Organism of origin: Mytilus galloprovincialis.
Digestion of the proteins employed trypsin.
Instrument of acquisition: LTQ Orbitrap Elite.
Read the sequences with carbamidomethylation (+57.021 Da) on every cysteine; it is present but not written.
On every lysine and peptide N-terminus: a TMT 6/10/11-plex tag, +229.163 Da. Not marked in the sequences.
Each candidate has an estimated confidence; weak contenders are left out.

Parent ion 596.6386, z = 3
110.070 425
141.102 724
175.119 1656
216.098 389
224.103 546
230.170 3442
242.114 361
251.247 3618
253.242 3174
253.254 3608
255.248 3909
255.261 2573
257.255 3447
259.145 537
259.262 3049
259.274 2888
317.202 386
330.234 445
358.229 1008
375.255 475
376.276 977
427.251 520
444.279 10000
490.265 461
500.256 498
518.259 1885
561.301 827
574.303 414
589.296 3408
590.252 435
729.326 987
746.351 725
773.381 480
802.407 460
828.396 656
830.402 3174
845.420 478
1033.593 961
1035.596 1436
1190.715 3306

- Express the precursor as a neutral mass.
  Mass (neutral) 1786.894 Da, computed as (m/z − 1.00728) × 3.

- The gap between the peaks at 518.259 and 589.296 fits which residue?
  Taking the difference yields 71.037, in agreement with alanine (A), residue mass 71.037.

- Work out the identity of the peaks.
  - 175.119: y(1) +R
- 259.145: y(4)(2+) +EGR
- 746.351: y(7) +GGD
- 845.420: y(8) +V
- 358.229: b(1) +Q
- 518.259: b(2) +C
- 589.296: b(3) +A
- 773.381: b(5) +PS
- 830.402: b(6) +G
- 729.326: y(7)-NH3
- 828.396: y(8)-NH3
- 330.234: a(1)
- 490.265: a(2)
- 561.301: a(3)
- 802.407: a(6)
- 224.103: int. PSG-H2O
- 242.114: int. PSG
- 230.170: intact tag

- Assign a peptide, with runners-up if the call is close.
  QCAPSGIVGGDEGRR - 99%